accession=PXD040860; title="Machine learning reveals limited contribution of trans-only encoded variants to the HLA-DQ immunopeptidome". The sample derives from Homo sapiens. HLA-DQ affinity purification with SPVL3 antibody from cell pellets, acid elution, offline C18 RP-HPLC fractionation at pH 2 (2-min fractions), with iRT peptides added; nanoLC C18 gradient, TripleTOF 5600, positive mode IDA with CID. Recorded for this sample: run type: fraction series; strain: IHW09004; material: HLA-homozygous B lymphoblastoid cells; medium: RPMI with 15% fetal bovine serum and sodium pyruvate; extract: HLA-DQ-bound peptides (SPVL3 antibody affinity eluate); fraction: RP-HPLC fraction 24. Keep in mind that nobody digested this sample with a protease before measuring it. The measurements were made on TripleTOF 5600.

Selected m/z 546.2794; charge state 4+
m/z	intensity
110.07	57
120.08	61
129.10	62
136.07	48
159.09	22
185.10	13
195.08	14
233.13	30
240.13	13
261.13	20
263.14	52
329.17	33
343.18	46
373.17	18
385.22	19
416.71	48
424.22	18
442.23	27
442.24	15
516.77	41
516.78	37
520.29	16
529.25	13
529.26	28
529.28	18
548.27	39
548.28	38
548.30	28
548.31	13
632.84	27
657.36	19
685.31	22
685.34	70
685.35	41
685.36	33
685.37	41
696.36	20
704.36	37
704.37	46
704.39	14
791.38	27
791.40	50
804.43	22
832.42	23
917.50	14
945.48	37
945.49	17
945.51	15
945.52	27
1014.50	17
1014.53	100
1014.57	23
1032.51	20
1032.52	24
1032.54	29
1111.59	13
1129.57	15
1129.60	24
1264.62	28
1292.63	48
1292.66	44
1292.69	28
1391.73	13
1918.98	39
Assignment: RVEYHFLSPYVSPKESPF
Confidence in the match: 99%
Modifications: none
Share of listed intensity explained: 52%
Bonds covered: 11 of 17
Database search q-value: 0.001
Explained peaks: {"110.07": "imm(H)", "120.08": "b2-NH3(2+)", "136.07": "imm(Y)", "185.10": "internal-SP", "233.13": "internal-PY-CO", "261.13": "internal-PY", "263.14": "y2", "343.18": "b5(2+)", "385.22": "b3", "416.71": "b6(2+)", "442.23": "internal-SPKE", "516.77": "b8(2+)", "520.29": "a4", "529.25": "internal-VEYH", "548.28": "b4", "657.36": "a5", "685.34": "b5", "696.36": "b11(2+)", "704.36": "y6", "791.40": "y7", "804.43": "a6", "832.42": "b6", "917.50": "a7", "945.49": "b7", "1014.53": "b8-H2O", "1032.52": "b8", "1111.59": "b9-H2O", "1129.57": "b9", "1292.66": "b10", "1391.73": "b11"}